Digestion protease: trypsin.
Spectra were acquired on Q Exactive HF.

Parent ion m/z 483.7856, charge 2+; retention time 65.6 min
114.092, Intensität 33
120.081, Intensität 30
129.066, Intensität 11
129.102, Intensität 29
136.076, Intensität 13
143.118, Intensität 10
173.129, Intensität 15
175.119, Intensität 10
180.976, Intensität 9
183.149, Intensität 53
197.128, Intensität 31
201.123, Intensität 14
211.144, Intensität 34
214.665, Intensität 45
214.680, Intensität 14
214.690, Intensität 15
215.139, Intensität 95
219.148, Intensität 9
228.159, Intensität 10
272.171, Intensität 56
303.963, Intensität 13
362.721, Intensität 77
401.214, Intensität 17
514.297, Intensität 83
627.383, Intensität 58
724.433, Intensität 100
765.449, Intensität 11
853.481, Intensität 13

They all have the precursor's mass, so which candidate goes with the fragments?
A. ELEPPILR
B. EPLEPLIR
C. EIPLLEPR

Option: C; peptide: EIPLLEPR. Totals of matched b and y ions: 3 for A, 2 for B and 7 for C.

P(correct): 0.99
Fragment ions:
mz,ion
175.119,y1
272.171,y2
401.214,y3
514.297,y4
627.383,y5
724.433,y6
362.721,y6^2
215.139,a2
183.149,int(IP-CO)
211.144,int(IP)